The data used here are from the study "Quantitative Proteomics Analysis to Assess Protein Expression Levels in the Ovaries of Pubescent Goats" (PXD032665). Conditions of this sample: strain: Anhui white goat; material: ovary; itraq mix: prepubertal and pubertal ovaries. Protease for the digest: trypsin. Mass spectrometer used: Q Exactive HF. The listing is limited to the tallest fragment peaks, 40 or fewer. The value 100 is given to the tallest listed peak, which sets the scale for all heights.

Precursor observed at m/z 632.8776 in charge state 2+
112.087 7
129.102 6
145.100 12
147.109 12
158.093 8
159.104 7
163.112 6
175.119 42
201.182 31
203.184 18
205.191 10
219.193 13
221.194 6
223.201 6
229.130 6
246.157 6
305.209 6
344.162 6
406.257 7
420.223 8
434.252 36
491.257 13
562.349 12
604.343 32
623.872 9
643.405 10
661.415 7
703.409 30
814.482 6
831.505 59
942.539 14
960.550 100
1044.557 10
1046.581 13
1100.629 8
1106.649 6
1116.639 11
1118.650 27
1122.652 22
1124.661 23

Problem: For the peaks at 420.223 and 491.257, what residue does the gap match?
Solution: Spacing 71.034 -> alanine (A), residue mass 71.037.

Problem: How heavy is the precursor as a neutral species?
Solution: Evaluating 2 × (m/z − 1.00728) gives 1263.741 Da.

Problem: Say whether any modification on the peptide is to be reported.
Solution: Yes. What should be reported: an iTRAQ 8-plex tag on K2.

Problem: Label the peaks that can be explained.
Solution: 175.119 y1, 246.157 y2, 420.223 y4, 491.257 y5, 604.343 y6, 703.409 y7, 562.349 b2, 661.415 b3, 158.093 y1-17, 229.130 y2-17, 643.405 b3-18, 623.872 parent-18^2, 112.087 imm(R-17)

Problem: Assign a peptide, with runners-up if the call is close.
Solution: EK[+304.2054]VLASSAR, 99%